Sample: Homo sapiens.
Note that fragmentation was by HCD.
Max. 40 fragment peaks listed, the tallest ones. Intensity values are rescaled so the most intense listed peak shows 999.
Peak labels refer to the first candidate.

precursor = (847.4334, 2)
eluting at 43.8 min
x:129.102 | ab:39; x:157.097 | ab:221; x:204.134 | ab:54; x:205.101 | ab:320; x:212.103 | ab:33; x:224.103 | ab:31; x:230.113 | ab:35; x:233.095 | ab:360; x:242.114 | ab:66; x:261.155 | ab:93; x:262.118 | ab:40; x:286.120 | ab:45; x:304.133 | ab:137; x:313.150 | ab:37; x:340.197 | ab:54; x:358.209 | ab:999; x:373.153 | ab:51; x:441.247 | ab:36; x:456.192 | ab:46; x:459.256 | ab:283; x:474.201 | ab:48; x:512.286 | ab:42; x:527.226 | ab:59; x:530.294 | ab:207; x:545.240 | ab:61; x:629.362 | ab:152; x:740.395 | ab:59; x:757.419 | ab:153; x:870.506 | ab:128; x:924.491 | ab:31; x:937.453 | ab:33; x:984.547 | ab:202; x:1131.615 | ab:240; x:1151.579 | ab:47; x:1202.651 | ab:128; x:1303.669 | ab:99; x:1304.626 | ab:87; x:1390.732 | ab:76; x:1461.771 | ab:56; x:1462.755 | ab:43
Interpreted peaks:
204.13,y2
261.16,y3
358.21,y4
459.26,y5
530.29,y6
629.36,y7
757.42,y8
870.51,y9
984.55,y10
1131.62,y11
1202.65,y12
1390.73,y14
1461.77,y15
233.10,b2
304.13,b3
937.45,b9
129.10,y1-H2O
340.20,y4-H2O
441.25,y5-H2O
512.29,y6-H2O
740.40,y8-NH3
286.12,b3-H2O
373.15,b4-H2O
474.20,b5-H2O
545.24,b6-H2O
205.10,a2
212.10,internal PGG
262.12,internal FN
313.15,internal TPGG
Likeliest peptide: TMASTAFNLQVATPGGK 99%
Molecular formula: C73H120N20O24S
Mass error: +1.0 ppm
Protein match: Glutamine amidotransferase-like class 1 domain-containing protein 1 (GATD1, Q8NB37)
Protein positions: 33-49
Protein's organism: Homo sapiens